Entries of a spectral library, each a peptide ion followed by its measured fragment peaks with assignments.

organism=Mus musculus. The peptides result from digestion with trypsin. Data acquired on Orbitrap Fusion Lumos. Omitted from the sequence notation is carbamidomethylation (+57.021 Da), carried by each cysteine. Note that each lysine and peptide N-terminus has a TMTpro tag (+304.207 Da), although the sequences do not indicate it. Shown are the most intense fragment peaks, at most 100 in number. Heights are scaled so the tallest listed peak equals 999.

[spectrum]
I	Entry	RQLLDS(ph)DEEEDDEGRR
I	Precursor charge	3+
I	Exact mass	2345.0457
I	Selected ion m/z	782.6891
	(112.050 134)
	(112.086 49) "imm. R-NH3"
	(136.061 220)
	(147.076 37)
	(152.056 300)
	(174.038 32)
	(175.118 414) "y1"
	(199.071 36)
	(216.087 45)
	(230.170 113)
	(232.082 38)
	(241.081 64)
	(245.076 31)
	(248.193 41)
	(258.108 34)
	(281.192 33)
	(305.214 79) "cleaved tag"
	(312.049 75)
	(314.098 28)
	(316.659 82) "y5++"
	(322.240 31)
	(323.225 32)
	(348.256 34)
	(361.182 53)
	(374.172 29) "y6++"
	(388.288 36)
	(394.276 50)
	(406.261 32)
	(408.274 35) "b4++"
	(429.794 29)
	(434.256 129)
	(451.319 150)
	(457.252 46)
	(461.315 34) "b1"
	(499.273 84) "y4-H2O"
	(500.256 40) "y4-NH3"
	(500.298 49) "b6-H3PO4++"
	(517.283 236) "y4"
	(563.299 67)
	(565.574 33)
	(572.277 28)
	(572.347 47) "b2-NH3"
	(614.300 30) "y5-H2O"
	(615.283 35) "y5-NH3"
	(617.345 43)
	(622.334 31) "b8-H3PO4++"
	(632.310 93) "y5"
	(664.346 51)
	(685.429 37) "b3-NH3"
	(685.844 36)
	(686.854 40) "b9-H3PO4++"
	(691.993 41)
	(692.338 49)
	(696.360 29)
	(725.418 42)
	(733.815 39)
	(733.932 245)
	(734.108 41)
	(744.466 28)
	(751.025 31)
	(775.451 80)
	(791.408 55)
	(815.541 33) "b4"
	(821.383 49)
	(876.381 68) "y7"
	(878.406 62)
	(930.568 525) "b5"
	(974.496 29)
	(1017.972 41)
	(1026.472 47)
	(1037.474 252)
	(1045.538 73)
	(1114.616 277) "b7-H3PO4"
	(1116.453 97) "y9-H2O"
	(1132.628 104)
	(1134.465 189) "y9"
	(1144.400 38)
	(1276.490 38)
	(1301.497 28)
	(1318.513 138) "y11-H3PO4"
	(1501.741 45) "b10-H3PO4"
	(1616.773 108) "b11-H3PO4"
	(1619.450 62)
	(1731.795 134) "b12-H3PO4"
	(1749.808 73)
	(1860.831 47) "b13-H3PO4"
	(2030.917 150)
	(2048.927 135)
	(2056.919 140)
	(2091.949 84)
	(2091.973 201)
	(2093.933 49)
	(2170.028 55)
	(2188.042 210)
	(2206.053 194)
	(2213.045 151)
	(2230.052 999)
	(2248.072 992)
	(2248.199 123)
	(2266.081 67)
Posterior probability: 0.99

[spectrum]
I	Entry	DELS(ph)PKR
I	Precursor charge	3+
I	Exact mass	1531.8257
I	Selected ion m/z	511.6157
	(175.119 88) "y1"
	(230.170 38)
	(305.214 35) "cleaved tag"
	(369.224 17)
	(378.737 12)
	(387.251 17) "y4-H3PO4++"
	(388.288 29)
	(420.241 83) "b1"
	(451.319 27)
	(499.309 17)
	(517.319 14)
	(521.289 18) "a2"
	(540.349 16)
	(545.341 17)
	(547.348 23)
	(549.283 66) "b2"
	(549.354 35)
	(629.352 15)
	(634.372 11) "a3"
	(643.420 27)
	(693.366 16)
	(704.473 154) "y3"
	(730.456 17)
	(731.388 93) "b4-H3PO4"
	(749.399 18)
	(800.446 40)
	(856.486 15)
	(858.495 14)
	(859.498 15)
	(860.500 35)
	(886.578 76) "y5-H3PO4"
	(967.563 11)
	(1015.621 107) "y6-H3PO4"
	(1049.567 31)
	(1102.582 37)
	(1107.592 54)
	(1114.587 23)
	(1116.582 43)
	(1118.602 33)
	(1120.602 86)
	(1122.609 72)
	(1124.617 127)
	(1126.616 73)
	(1145.586 21)
	(1152.612 33)
	(1154.610 25)
	(1180.663 14)
	(1204.689 43)
	(1218.702 15)
	(1261.710 115)
	(1278.732 999)
	(1292.728 29)
	(1296.743 130)
	(1306.728 63)
	(1323.730 35)
	(1335.781 26)
	(1353.790 17)
	(1375.705 26)
	(1415.840 24)
	(1434.855 465)
	(1452.865 100)
Posterior probability: 0.98

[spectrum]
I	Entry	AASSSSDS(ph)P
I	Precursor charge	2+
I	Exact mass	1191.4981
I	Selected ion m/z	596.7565
	(110.071 147)
	(112.050 382)
	(112.087 71)
	(114.055 52)
	(115.086 34)
	(116.071 633) "y1"
	(136.062 682)
	(137.059 29)
	(152.057 672)
	(153.040 31)
	(157.061 98) "internal-SS-H2O"
	(157.097 118)
	(158.092 46)
	(167.081 119)
	(174.039 38)
	(175.072 30) "internal-SS"
	(175.119 260)
	(185.056 81) "internal-SD-H2O"
	(185.092 773) "y2-H3PO4"
	(203.066 167) "internal-SD"
	(207.643 110)
	(208.072 28)
	(213.087 366)
	(216.088 73)
	(221.640 74)
	(226.082 58)
	(227.102 35)
	(230.170 144)
	(232.083 58)
	(236.066 31)
	(237.087 31)
	(248.194 42)
	(254.113 334)
	(265.058 136) "y2-H2O"
	(265.082 118)
	(272.088 147)
	(272.172 118)
	(282.108 74)
	(300.119 999) "y3-H3PO4"
	(305.214 238) "cleaved tag"
	(312.049 195)
	(323.225 94)
	(329.193 82)
	(336.667 59)
	(348.257 172) "a1"
	(351.130 69)
	(352.114 81)
	(359.120 53)
	(369.139 124)
	(376.251 628) "b1"
	(387.151 71) "y4-H3PO4"
	(388.288 76)
	(406.696 30)
	(417.221 54)
	(419.293 51) "a2"
	(434.256 29)
	(438.162 44)
	(447.289 523) "b2"
	(451.319 91)
	(474.183 64) "y5-H3PO4"
	(498.821 106)
	(504.310 65)
	(506.326 66) "a3"
	(507.826 80)
	(511.273 39)
	(516.310 156) "b3-H2O"
	(529.756 36)
	(534.321 498) "b3"
	(535.264 41)
	(547.769 92) "precursor-H3PO4++"
	(547.824 54)
	(563.982 37)
	(591.342 34)
	(593.358 161) "a4"
	(603.342 285) "b4-H2O"
	(621.353 538) "b4"
	(642.284 35)
	(662.380 42)
	(665.327 30)
	(672.364 40)
	(678.373 32)
	(680.389 237) "a5"
	(690.374 406) "b5-H2O"
	(708.384 645) "b5"
	(719.364 41)
	(757.311 78)
	(759.397 81)
	(765.406 40)
	(767.421 203) "a6"
	(777.406 280) "b6-H2O"
	(794.431 50)
	(795.416 335) "b6"
	(812.444 73)
	(892.432 29) "b7-H2O"
	(910.442 245) "b7"
	(939.515 31)
	(961.451 38)
	(979.464 414) "b8-H3PO4"
	(997.476 41)
	(1076.628 52)
Posterior probability: 0.99